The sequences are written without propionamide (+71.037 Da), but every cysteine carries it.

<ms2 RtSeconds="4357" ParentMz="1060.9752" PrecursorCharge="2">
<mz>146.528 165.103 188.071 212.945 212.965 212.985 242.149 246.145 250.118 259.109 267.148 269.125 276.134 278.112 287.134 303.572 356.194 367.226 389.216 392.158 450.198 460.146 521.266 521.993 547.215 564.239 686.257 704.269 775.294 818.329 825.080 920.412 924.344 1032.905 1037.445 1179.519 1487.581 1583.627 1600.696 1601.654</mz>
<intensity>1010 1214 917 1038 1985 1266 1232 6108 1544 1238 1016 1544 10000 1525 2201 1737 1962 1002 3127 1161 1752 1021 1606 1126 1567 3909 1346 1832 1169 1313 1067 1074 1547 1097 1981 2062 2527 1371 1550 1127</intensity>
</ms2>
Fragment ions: 246.145 -> y(2) | 269.125 -> b(3)-H2O | 287.134 -> b(3) | 356.194 -> y(3)-H2O | 389.216 -> int IFQ | 392.158 -> int NYN | 450.198 -> b(4) | 521.266 -> y(4) | 547.215 -> b(5)-NH3 | 564.239 -> b(5) | 818.329 -> b(8)-NH3 | 1487.581 -> b(14) | 1583.627 -> b(15)-NH3 | 1600.696 -> b(15)
Rank 1: ATNYNPSSESTDYGIFQIN
Conf.: 90%
Mods: none; Molecular formula: C92H133N23O35; Theoretical neutral mass: 2119.9334 Da; Precursor mass error: +1.1 ppm; Cleavages seen: 6 of 18; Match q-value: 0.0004; Stretches of unproven order: A1-N3, P6-G14, F16-Q17, I18-N19

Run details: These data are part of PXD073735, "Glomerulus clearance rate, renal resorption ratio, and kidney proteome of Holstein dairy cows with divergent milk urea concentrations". This sample is of Bos taurus origin. Digestion protease: trypsin. The measurements were made on Q Exactive HF.